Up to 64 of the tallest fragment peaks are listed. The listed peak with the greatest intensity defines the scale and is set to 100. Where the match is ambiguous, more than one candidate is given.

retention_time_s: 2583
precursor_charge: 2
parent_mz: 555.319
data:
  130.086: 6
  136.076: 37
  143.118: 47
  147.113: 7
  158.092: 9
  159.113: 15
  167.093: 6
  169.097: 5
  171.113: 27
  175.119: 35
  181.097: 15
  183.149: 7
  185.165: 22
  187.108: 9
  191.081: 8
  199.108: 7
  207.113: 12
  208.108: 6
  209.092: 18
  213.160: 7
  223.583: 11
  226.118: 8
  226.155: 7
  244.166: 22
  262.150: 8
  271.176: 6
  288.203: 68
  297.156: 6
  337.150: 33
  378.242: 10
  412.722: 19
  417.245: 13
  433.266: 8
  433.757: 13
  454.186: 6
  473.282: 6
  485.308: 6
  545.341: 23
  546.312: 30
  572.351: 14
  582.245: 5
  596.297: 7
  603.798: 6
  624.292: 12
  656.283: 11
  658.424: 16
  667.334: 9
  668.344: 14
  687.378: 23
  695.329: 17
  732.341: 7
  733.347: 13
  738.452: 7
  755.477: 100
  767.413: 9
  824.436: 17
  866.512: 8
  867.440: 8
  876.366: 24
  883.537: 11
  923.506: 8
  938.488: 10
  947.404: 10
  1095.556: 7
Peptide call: EPQPLKELR
Chance of being right: 0.99
Modified residues: none
Formula: C49H84N14O15
Share of listed intensity explained: 43%
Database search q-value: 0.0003
Neutral mass: 1108.623 Da
Residues whose order the peaks leave open: E1-P2
Fragment assignments: {"175.119": "y1", "288.203": "y2", "417.245": "y3", "545.341": "y4", "658.424": "y5", "755.477": "y6", "378.242": "y6 2+", "883.537": "y7", "158.092": "y1-NH3", "271.176": "y2-NH3", "738.452": "y6-NH3", "866.512": "y7-NH3", "433.266": "y7-H2O 2+", "433.757": "y7-NH3 2+", "209.092": "b2-H2O", "337.150": "b3-H2O", "199.108": "a2", "546.312": "precursor-H2O 2+", "226.118": "int(PQ)"}

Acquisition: The sample was sourced from Cajanus cajan. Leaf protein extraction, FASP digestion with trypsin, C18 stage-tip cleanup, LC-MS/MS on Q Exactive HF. The sample: material: leaf. The digest was prepared with trypsin. Data acquired on Q Exactive HF.